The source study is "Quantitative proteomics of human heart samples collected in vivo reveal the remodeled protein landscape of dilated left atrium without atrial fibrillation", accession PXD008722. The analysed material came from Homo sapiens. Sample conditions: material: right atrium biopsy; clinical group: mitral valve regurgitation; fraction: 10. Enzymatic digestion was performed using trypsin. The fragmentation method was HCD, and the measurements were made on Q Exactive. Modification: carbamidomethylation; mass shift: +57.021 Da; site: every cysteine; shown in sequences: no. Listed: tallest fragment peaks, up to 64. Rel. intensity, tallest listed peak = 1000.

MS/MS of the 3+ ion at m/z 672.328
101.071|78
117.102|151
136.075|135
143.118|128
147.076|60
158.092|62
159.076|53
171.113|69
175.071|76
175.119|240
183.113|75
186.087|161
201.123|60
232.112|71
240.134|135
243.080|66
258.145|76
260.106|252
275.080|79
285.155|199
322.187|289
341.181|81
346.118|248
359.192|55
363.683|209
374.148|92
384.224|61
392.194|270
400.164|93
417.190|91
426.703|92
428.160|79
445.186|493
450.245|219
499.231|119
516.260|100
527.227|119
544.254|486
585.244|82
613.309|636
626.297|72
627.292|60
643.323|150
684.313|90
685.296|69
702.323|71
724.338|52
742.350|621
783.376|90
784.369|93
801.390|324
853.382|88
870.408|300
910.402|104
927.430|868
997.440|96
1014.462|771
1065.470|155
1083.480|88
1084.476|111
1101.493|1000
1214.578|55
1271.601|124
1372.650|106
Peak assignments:
| m/z | ion |
|---|---|
| 175.12 | y1 +R |
| 322.19 | y2 +F |
| 450.25 | y3 +Q |
| 613.31 | y4 +Y |
| 742.35 | y5 +E |
| 870.41 | y6 +Q |
| 927.43 | y7 +G |
| 1014.46 | y8 +S |
| 1101.49 | y9 +S |
| 1214.58 | y10 +L |
| 1271.60 | y11 +G |
| 1372.65 | y12 +T |
| 260.11 | b2 +VC |
| 374.15 | b3 +N |
| 445.19 | b4 +A |
| 544.25 | b5 +V |
| 643.32 | b6 +V |
| 801.39 | b8 +TG |
| 158.09 | y1-NH3 |
| 724.34 | y5-H2O |
| 853.38 | y6-NH3 |
| 426.70 | y6-H2O²⁺ |
| 910.40 | y7-NH3 |
| 997.44 | y8-NH3 |
| 1083.48 | y9-H2O |
| 1084.48 | y9-NH3 |
| 627.29 | y11-H2O²⁺ |
| 428.16 | b4-NH3 |
| 527.23 | b5-NH3 |
| 626.30 | b6-NH3 |
| 783.38 | b8-H2O |
| 784.37 | b8-NH3 |
| 232.11 | a2 |
| 417.19 | a4 |
| 516.26 | a5 |
| 143.12 | int AV-CO |
| 147.08 | int SS-CO |
| 159.08 | int TG |
| 171.11 | int AV |
| 175.07 | int SS |
| 183.11 | int VT-H2O |
| 186.09 | int NA |
| 201.12 | int VT |
| 240.13 | int VTG-H2O |
| 258.15 | int VTG |
| 275.08 | int CN |
| 285.16 | int NAV |
| 346.12 | int CNA |
| 359.19 | int TGLS |
| 384.22 | int NAVV |
| 101.07 | immonium Q |
| 136.08 | immonium Y |
Best hit: VCNAVVTGLSSGQEYQFR (confident)
Modifications: only the fixed ones; Molecular formula: C86H135N25O29S; Monoisotopic mass: 2013.9578 Da; Share of listed intensity explained: 88%; Backbone bonds with an ion: 16 of 17; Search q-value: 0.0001; From protein: Titin (TTN, Q8WZ42); Protein positions: 25194-25211; Taxon: Homo sapiens; Precursor neutral mass: 2013.962 Da; Residues whose order the peaks leave open: V1-C2